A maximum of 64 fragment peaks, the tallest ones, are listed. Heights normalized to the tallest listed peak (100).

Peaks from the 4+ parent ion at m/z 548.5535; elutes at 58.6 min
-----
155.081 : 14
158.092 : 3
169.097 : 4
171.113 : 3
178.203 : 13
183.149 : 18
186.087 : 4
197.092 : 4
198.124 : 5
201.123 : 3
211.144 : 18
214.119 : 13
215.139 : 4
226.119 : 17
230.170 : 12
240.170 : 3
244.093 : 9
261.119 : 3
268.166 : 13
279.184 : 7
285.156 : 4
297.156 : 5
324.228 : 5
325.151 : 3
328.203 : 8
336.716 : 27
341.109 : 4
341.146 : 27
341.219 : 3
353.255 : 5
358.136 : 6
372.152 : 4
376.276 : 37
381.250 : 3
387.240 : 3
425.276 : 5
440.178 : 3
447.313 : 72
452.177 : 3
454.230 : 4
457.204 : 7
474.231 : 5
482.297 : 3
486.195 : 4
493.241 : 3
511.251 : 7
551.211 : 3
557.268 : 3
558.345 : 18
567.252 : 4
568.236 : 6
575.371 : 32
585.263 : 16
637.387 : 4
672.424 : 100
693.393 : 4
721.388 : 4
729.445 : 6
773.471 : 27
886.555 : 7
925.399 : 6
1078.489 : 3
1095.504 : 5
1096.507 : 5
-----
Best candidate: VNAGDQPGADLGPLITPQAK(+229.16)
Confidence in the match: almost certain, 99%
Modified residues: a TMT 6/10/11-plex tag on K20
Theoretical neutral mass: 2190.1847 Da
Precursor error: +0.1 ppm
Share of listed intensity explained: 88%
Bonds covered: 12 of 19
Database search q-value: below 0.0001
Organism: Mus musculus
Neutral mass: 2190.185 Da
Stretches of unproven order: V1-N2, G4-D5, P7-D10, L11-G12, P13-L14
Peak labels: 376.276 -> y1+; 447.313 -> y2+; 575.371 -> y3+; 672.424 -> y4+; 336.716 -> y4++; 773.471 -> y5+; 387.240 -> y5++; 886.555 -> y6+; 214.119 -> b2+; 285.156 -> b3+; 457.204 -> b5+; 585.263 -> b6+; 925.399 -> b10+; 1095.504 -> b12+; 558.345 -> y3-NH3+; 328.203 -> y4-NH3++; 197.092 -> b2-NH3+; 325.151 -> b4-NH3+; 440.178 -> b5-NH3+; 567.252 -> b6-H2O+; 568.236 -> b6-NH3+; 1078.489 -> b12-NH3+; 557.268 -> a6+; 155.081 -> int. PG; 158.092 -> int. NA-CO; 171.113 -> int. LG; 183.149 -> int. PL-CO; 186.087 -> int. NA; 198.124 -> int. QP-CO; 211.144 -> int. PL; 215.139 -> int. IT; 226.119 -> int. QP; 244.093 -> int. DQ; 268.166 -> int. LGP; 297.156 -> int. PQA; 324.228 -> int. PLI; 341.146 -> int. DQP; 358.136 -> int. NAGD; 372.152 -> int. AGDQ; 381.250 -> int. LGPL; 425.276 -> int. PLIT; 454.230 -> int. PGADL; 511.251 -> int. PGADLG; 230.170 -> whole tag; 1096.507 -> b12+ M+1

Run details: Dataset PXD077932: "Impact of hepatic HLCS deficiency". The sample material stems from Mus musculus. The sample: run type: fraction series; material: liver; genotype: Hlcs floxed; time: 24 h fasted; tmt mix: eGFP-injected control and iCre-injected Hlcs liver knockout; fraction: 16. Cleavage enzyme: trypsin. The measurements used Orbitrap Fusion Lumos as the mass spectrometer and HCD for fragmentation.